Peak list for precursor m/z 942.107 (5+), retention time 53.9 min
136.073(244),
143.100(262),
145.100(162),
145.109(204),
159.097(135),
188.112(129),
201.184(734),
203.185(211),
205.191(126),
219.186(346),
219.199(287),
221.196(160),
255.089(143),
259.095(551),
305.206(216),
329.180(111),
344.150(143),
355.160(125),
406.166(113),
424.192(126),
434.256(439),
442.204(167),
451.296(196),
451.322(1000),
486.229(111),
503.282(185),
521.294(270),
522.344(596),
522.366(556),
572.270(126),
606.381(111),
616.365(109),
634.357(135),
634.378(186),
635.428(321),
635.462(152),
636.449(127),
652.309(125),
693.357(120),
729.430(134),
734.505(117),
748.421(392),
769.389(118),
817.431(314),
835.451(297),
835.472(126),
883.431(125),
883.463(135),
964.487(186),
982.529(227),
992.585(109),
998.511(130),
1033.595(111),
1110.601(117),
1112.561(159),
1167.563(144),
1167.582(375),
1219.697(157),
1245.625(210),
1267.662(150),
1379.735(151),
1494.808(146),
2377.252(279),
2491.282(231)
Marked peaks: y1 at 451.322 | y2 at 522.366 | y3 at 635.428 | y4 at 734.505 | y6 at 992.585 | y9 at 1219.697 | b1 at 434.256 | b2 at 521.294 | b3 at 634.378 | b4 at 748.421 | b5 at 835.451 | b6 at 982.529 | b7 at 1110.601 | b8 at 1167.582 | b10 at 1379.735 | b11 at 1494.808 | b16 at 2377.252 | b2-H2O at 503.282 | b3-H2O at 616.365 | b5-H2O at 817.431 | b6-H2O at 964.487 | a3 at 606.381 | int. EE at 259.095 | int. DDL at 344.150 | immonium Y at 136.073
Matches:
- [+304.2054]-ESINSFQGVLDGK[+304.2054]YDDLPEQSFYM[+15.9949]VGGIEEVIAK[+304.2054] [90%]
Modifications: an iTRAQ 8-plex tag on the N-terminus, an iTRAQ 8-plex tag on K13, oxidation on M24 and an iTRAQ 8-plex tag on K34
Monoisotopic mass: 4705.4241 Da
Share of listed intensity explained: 49%
Bonds covered: 17 of 33
Neutral mass: 4705.499 Da
Residues the ladder does not order: V9-L10, G12-D16, L17-V25, G26-I28

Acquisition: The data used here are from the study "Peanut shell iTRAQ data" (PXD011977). The sample was prepared from Arachis hypogaea. iTRAQ-labelled peptides pooled, fractionated by high-pH (pH 9.8) reversed-phase HPLC on a Prominence system, fractions analysed on a TripleTOF 5600. Conditions of this sample: run type: fraction series; material: shell; extract: high-pH reversed-phase peptide fraction; itraq channels: mixed treatment conditions. The proteins underwent trypsin digestion. Acquired on TripleTOF 5600.